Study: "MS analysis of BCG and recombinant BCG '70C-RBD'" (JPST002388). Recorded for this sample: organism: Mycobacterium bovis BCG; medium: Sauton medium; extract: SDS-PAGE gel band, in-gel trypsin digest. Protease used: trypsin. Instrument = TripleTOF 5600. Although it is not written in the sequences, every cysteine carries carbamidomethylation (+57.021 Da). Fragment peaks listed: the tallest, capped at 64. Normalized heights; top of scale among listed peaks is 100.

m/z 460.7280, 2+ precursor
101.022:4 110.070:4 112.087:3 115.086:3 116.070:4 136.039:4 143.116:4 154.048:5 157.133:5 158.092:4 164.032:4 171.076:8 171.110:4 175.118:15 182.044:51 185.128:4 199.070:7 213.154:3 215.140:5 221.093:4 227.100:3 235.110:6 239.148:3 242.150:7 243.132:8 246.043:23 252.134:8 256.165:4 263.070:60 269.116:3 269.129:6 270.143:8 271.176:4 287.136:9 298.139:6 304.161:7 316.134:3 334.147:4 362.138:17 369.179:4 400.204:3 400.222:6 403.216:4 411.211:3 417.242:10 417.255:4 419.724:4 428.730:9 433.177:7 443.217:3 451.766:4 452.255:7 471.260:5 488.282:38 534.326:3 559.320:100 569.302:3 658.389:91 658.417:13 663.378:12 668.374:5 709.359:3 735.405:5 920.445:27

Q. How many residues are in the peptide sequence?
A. It has 8 residues.

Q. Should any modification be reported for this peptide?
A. Yes, the peptide has oxidation on M2.

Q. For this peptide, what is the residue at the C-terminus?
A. It is arginine (R).

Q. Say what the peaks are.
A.
175.118: y(1)
304.161: y(2)
417.242: y(3)
488.282: y(4)
559.320: y(5)
658.389: y(6)
403.216: y(7)++
263.070: b(2)
362.138: b(3)
433.177: b(4)
158.092: y(1)-NH3
287.136: y(2)-NH3
400.222: y(3)-NH3
471.260: y(4)-NH3
199.070: b(2)-CH4SO
298.139: b(3)-CH4SO
369.179: b(4)-CH4SO
334.147: a(3)
428.730: precursor-CH4SO++
920.445: precursor
157.133: internal AL-CO
185.128: internal AL
215.140: internal LE-CO
242.150: internal VAA
243.132: internal LE
256.165: internal AAL
112.087: immonium R-NH3

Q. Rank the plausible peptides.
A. {"DM[Oxidation]VAALER": "99%"}

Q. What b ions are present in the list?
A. b2, b3 and b4.

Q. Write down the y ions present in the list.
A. y1, y2, y3, y4, y5, y6 and y7.

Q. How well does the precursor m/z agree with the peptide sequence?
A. The calculated m/z comes out at 460.7289, for an error of -2.0 ppm.